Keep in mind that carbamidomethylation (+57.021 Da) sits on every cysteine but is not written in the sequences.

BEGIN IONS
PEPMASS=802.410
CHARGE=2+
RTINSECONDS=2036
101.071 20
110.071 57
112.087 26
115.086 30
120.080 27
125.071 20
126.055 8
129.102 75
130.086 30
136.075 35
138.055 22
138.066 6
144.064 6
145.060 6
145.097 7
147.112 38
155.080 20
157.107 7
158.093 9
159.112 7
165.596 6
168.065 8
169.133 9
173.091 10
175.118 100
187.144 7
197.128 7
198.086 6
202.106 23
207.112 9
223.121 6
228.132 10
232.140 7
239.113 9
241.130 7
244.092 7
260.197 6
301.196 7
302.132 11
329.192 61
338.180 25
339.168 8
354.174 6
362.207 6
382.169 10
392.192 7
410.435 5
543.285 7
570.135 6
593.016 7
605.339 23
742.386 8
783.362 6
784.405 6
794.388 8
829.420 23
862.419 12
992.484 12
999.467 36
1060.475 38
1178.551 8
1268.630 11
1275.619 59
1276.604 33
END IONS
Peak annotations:
y1	175.118
y5	605.339
y6	742.386
y7	829.420
y8	992.484
y9	1178.551
y10	1275.619
b2	173.091
b3	329.192
b7	862.419
b8	999.467
y1-H2O	157.107
y1-NH3	158.093
y3-NH3	392.192
b2-H2O	155.080
a2	145.097
a3	301.196
int(PV-CO)	169.133
int(PV)	197.128
imm H	110.071
imm R-NH3	112.087
imm Y	136.075
Interpretation: ATRPWYSHPVYAR [confident, 99%]
Formula: C75H106N22O18
Calculated monoisotopic mass: 1602.8055 Da
Share of listed intensity explained: 47%
Bond coverage: 8 of 12
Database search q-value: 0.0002
Residues whose order the peaks leave open: A1-T2, P9-A12

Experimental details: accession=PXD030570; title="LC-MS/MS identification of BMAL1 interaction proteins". The biological material was derived from Homo sapiens. enzyme=trypsin. Note that the data were acquired on Q Exactive with HCD fragmentation.